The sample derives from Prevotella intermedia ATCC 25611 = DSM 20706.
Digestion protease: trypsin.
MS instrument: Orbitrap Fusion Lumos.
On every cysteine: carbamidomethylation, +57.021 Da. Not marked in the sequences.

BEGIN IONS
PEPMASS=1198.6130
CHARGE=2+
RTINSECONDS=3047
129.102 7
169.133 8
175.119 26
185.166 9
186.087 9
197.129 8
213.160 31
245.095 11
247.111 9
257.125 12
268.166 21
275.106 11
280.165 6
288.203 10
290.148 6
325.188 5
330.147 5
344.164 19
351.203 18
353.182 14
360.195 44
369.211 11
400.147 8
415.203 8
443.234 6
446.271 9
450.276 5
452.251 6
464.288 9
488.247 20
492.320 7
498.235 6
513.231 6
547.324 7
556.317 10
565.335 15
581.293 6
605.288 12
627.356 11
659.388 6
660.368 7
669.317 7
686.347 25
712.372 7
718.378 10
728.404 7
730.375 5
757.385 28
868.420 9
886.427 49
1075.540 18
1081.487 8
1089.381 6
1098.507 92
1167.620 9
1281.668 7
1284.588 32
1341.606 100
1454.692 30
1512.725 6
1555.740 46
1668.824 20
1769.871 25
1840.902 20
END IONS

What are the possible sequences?
LVM[Oxidation]PVATLTIGWPDEAPTPTDR
Posterior probability: 0.99
Other contenders: n/a

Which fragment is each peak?
1341.606 = y12; 1098.507 = y10; 886.427 = y8; 1555.740 = y14; 360.195 = b3; 1284.588 = y11; 213.160 = b2; 1454.692 = y13; 757.385 = y7; 175.119 = y1; 1769.871 = y16; 686.347 = y6; 268.166 = int. PVA; 1840.902 = y17; 1668.824 = y15; 488.247 = y4; 344.164 = int. VM[Oxidation]P; 627.356 = b6; 369.211 = int. PVAT; 245.095 = int. M[Oxidation]P; 556.317 = b5; 868.420 = y8-H2O; 247.111 = int. VM[Oxidation]; 185.166 = a2; 197.129 = int. PV; 169.133 = int. PV-CO; 1081.487 = y10-NH3; 415.203 = int. M[Oxidation]PVA; 669.317 = y6-NH3; 492.320 = b5-CH4SO; 728.404 = b7; 443.234 = int. VM[Oxidation]PV; 290.148 = y2

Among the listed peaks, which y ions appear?
y1, y2, y4, y6, y7, y8, y10, y11, y12, y13, y14, y15, y16 and y17.

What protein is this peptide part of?
NADPH-dependent oxidoreductase (CUB97_08190, A0A2M8MAF2), residues 148 to 169 (shared; other genes: 9).

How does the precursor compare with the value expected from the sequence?
Compared with the calculated m/z (1198.6120), the error amounts to +0.9 ppm.